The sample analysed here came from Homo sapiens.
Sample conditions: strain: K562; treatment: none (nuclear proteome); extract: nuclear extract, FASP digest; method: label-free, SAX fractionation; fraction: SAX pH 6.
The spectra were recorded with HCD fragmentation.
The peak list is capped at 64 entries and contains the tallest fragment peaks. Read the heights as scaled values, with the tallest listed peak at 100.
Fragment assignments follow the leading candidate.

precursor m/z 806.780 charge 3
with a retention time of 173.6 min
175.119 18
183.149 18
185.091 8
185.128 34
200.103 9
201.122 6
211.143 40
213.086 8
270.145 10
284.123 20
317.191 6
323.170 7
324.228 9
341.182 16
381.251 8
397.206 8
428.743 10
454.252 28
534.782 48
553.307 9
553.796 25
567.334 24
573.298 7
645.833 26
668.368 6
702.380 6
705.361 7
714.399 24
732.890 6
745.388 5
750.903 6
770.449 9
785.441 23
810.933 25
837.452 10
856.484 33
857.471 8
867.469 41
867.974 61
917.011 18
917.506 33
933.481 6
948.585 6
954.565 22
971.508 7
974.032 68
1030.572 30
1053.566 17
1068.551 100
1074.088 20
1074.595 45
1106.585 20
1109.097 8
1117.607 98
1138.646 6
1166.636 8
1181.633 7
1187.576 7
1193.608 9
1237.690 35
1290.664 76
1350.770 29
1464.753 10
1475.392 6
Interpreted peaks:
mz,ion
175.119,y1
183.149,int IP-28
185.091,int PD-28
185.128,b2
201.122,int LS
211.143,int IP
213.086,int PD
284.123,int PGE
317.191,y3
341.182,b4-18
397.206,int PGEI
428.743,y8^2
454.252,y4
534.782,y10^2
567.334,y5
668.368,b7-17
714.399,y6
732.890,y14^2
785.441,y7
810.933,y15^2
856.484,y8
867.469,y16^2
867.974,y16^2+i
917.011,y17^2
917.506,b18-18^2
954.565,b9
971.508,y9
974.032,y18^2
1030.572,y19^2
1068.551,y10
1074.088,y20^2
1074.595,y20^2+i
1109.097,y21-17^2
1117.607,y21^2
1181.633,y11
1237.690,b12
1350.770,b13
1464.753,y14
Possible sequences:
1. ALSSLNVLRPGEIPDAAFIHAAR - 99%
Chemical formula: C108H176N32O31; Matched intensity: 76%; Source protein: PAX3- and PAX7-binding protein 1 (PAXBP1, Q9Y5B6); Neutral mass: 2417.318 Da; Order taken from the database: A1-L2, P10-E12